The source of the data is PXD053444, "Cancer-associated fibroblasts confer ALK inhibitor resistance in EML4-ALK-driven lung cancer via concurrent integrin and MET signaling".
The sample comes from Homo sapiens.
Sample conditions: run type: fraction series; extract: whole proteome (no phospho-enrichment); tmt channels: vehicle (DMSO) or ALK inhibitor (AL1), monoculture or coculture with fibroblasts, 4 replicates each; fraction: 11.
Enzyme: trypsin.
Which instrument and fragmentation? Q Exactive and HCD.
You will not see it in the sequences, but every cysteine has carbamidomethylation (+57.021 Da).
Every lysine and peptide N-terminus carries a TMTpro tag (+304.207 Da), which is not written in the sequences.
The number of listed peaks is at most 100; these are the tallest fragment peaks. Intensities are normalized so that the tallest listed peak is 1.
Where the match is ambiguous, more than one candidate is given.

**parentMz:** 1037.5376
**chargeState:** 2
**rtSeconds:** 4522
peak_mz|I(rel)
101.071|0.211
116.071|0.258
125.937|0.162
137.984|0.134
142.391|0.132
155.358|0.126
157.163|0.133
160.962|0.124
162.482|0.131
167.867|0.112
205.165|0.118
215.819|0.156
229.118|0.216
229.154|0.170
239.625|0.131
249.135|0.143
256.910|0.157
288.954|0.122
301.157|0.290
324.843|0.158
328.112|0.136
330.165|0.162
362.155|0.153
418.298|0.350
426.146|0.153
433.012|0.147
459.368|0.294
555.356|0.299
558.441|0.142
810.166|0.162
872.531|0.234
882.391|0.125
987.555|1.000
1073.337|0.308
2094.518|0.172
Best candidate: LHFGIDPDDTTITDLP [strong, 90%]
Calculated monoisotopic mass: 2073.0591 Da
Mass error: +0.7 ppm
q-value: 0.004
Peak identities: y1 116.071, y2 229.154, int(DPD) 328.112, int(ITD) 330.165, b1 418.298, b2 555.356, b5 872.531, b6 987.555